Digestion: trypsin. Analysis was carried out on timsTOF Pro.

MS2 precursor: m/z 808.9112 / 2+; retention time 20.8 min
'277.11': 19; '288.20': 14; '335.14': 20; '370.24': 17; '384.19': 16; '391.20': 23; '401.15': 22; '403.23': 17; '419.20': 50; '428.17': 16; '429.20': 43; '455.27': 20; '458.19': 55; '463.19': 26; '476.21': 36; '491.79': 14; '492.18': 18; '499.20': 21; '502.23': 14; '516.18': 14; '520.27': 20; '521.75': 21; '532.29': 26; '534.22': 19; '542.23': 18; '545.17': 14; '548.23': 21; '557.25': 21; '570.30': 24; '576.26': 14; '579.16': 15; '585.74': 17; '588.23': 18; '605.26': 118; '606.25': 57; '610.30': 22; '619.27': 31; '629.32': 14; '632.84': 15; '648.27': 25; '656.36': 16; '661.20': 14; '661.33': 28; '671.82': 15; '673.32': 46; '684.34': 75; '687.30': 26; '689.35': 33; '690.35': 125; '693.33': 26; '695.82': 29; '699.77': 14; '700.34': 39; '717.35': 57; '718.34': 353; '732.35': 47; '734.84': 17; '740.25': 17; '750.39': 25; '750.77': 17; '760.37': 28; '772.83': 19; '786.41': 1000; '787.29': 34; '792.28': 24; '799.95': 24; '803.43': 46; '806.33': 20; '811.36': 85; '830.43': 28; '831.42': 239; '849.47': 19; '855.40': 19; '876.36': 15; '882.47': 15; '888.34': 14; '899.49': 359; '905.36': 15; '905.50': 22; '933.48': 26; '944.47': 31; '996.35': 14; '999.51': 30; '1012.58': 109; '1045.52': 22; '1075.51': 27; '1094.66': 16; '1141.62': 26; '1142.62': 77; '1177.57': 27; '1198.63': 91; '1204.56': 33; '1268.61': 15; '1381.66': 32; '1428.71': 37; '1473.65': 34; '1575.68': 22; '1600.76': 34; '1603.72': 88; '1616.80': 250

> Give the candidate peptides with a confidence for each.
  AAFEGELIPASQIDR (99%)

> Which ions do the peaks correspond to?
403.23,y3
689.35,y6
786.41,y7
899.49,y8
1012.58,y9
1141.62,y10
1198.63,y11
419.20,b4
476.21,b5
605.26,b6
718.34,b7
831.42,b8
999.51,b10
882.47,y8-NH3
700.34,b7-H2O
690.35,a7
803.43,a8
277.11,internal-FE
384.19,internal-PASQ

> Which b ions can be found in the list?
b4, b5, b6, b7, b8 and b10.

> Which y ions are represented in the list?
y3, y6, y7, y8, y9, y10 and y11.

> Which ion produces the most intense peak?
You are looking at y7 at m/z 786.41, which corresponds to the last 7 residues (PASQIDR), charge 1+.